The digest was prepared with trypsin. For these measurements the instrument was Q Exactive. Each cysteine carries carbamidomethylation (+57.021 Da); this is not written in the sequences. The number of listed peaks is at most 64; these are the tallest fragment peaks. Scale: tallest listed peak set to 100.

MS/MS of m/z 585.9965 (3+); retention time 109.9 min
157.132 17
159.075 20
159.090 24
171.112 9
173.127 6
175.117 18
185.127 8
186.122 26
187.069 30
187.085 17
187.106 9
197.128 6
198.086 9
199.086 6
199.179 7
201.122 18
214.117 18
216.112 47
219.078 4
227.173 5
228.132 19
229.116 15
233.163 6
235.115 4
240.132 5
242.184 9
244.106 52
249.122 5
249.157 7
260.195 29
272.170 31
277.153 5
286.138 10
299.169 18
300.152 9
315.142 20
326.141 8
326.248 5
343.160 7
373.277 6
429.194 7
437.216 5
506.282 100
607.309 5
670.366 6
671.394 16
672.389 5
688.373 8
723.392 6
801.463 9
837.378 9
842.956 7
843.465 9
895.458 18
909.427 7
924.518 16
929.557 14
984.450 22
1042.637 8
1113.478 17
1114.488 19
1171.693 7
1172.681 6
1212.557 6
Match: ADVEGLELKLDEAILK
Confidence: very high, 99%
Modifications: none
Calculated mass: 1754.9666 Da
Precursor error: +0.6 ppm
Intensity explained: 21%
Bond coverage: 11 of 15
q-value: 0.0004
Precursor neutral mass: 1754.968 Da
Interpreted peaks:
157.132 17 ?
159.075 20 a2
159.090 24 ?
171.112 9 ?
173.127 6 ?
175.117 18 ?
185.127 8 ?
186.122 26 ?
187.069 30 b2
187.085 17 ?
187.106 9 ?
197.128 6 ?
198.086 9 ?
199.086 6 ?
199.179 7 ?
201.122 18 ?
214.117 18 ?
216.112 47 ?
219.078 4 ?
227.173 5 ?
228.132 19 ?
229.116 15 ?
233.163 6 ?
235.115 4 ?
240.132 5 ?
242.184 9 y2-H2O
244.106 52 ?
249.122 5 ?
249.157 7 ?
260.195 29 y2
272.170 31 ?
277.153 5 ?
286.138 10 b3
299.169 18 ?
300.152 9 ?
315.142 20 ?
326.141 8 ?
326.248 5 ?
343.160 7 ?
373.277 6 y3
429.194 7 ?
437.216 5 ?
506.282 100 ?
607.309 5 ?
670.366 6 y6-H2O
671.394 16 y12^2+
672.389 5 ?
688.373 8 y6
723.392 6 ?
801.463 9 y7
837.378 9 ?
842.956 7 y15^2+
843.465 9 y15^2+ 13C
895.458 18 ?
909.427 7 ?
924.518 16 ?
929.557 14 y8
984.450 22 ?
1042.637 8 y9
1113.478 17 ?
1114.488 19 ?
1171.693 7 y10
1172.681 6 ?
1212.557 6 ?